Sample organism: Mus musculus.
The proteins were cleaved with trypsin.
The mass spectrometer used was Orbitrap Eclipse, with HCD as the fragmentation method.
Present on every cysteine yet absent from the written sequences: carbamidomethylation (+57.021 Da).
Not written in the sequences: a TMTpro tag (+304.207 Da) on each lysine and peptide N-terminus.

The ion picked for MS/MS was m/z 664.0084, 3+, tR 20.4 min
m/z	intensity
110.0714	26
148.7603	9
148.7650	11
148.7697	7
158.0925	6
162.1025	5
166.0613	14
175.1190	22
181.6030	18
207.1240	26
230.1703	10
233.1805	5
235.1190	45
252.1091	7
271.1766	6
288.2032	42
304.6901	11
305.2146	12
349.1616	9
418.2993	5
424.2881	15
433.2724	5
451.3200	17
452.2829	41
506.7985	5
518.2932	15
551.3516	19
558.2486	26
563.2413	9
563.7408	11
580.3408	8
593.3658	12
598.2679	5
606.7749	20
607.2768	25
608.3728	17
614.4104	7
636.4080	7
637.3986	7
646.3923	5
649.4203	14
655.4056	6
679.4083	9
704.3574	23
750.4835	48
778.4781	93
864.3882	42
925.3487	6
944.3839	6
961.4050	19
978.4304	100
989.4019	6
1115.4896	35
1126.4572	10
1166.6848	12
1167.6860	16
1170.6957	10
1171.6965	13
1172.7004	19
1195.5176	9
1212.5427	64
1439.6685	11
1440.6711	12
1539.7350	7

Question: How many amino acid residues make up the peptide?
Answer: 15 residues long.

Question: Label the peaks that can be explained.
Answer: 978.4304 y8 | 778.4781 b5 | 1212.5427 y10 | 750.4835 a5 | 235.1190 int(PH) | 864.3882 y7 | 288.2032 y2 | 452.2829 b1 | 1115.4896 y9 | 110.0714 imm H | 558.2486 y9^2 | 207.1240 int(PH-CO) | 607.2768 y10^2 M+1 | 704.3574 y6 | 175.1190 y1 | 606.7749 y10^2 | 551.3516 b2 | 961.4050 y8-NH3 | 608.3728 b3 | 518.2932 y4 | 424.2881 a1 | 1440.6711 y13 M+1 | 305.2146 tag ion | 1439.6685 y13 | 1195.5176 y10-NH3 | 349.1616 int(PHN) | 252.1091 int(HN) | 271.1766 y2-NH3 | 158.0925 y1-NH3 | 506.7985 b7^2 | 598.2679 y10-NH3^2

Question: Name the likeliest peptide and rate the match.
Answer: FVGGIPHNCGETELR
Confidence: very high

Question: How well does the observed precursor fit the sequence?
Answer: Taking 664.0094 as the calculated m/z, the error equals -1.5 ppm.

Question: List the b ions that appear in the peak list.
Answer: b1, b2, b3, b5 and b7.